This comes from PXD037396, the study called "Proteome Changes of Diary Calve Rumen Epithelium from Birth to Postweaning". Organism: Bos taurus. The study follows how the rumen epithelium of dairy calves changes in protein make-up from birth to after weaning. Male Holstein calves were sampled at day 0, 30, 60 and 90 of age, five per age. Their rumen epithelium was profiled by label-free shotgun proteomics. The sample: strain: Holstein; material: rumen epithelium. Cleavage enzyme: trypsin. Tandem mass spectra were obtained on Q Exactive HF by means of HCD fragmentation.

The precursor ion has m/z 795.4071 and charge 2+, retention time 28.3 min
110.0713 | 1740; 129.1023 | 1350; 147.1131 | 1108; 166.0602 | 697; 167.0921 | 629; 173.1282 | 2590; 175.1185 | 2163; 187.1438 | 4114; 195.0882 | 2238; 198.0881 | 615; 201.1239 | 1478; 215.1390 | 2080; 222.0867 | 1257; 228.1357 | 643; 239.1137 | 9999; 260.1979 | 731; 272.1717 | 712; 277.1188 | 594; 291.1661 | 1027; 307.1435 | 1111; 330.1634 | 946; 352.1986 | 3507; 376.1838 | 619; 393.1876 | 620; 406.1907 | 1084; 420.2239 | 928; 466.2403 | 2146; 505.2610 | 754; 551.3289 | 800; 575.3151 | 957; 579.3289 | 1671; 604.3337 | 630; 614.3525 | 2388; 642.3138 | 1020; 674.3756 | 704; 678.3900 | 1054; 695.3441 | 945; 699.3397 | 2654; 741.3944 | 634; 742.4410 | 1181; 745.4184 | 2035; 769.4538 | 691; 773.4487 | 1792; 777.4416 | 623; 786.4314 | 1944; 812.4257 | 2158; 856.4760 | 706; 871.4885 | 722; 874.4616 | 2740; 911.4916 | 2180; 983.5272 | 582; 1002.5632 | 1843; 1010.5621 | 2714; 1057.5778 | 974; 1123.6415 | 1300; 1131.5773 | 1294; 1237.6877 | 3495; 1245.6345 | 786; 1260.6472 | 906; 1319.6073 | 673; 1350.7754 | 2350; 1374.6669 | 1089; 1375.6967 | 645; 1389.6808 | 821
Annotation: 173.13 = a2; 175.12 = y1; 201.12 = b2; 330.16 = b3; 575.32 = y5; 674.38 = y6; 695.34 = y12²⁺; 699.34 = b13-H2O²⁺; 745.42 = y7; 874.46 = y8; 1002.56 = y9; 1260.65 = y11; 1389.68 = y12
Proposed sequence: SLEEEKEAVTEAVR
Estimated probability: 99%
Mods: none
Chemical formula: C66H112N18O27
Theoretical neutral mass: 1588.7944 Da
Intensity explained: 21%
Cleavages seen: 8 of 13
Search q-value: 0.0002
Protein match: Serine--tRNA ligase, mitochondrial (SARS2, Q9N0F3)
Location: 105-118
Organism: Bos taurus
Order not shown by the fragments: S1-L2, T10-V13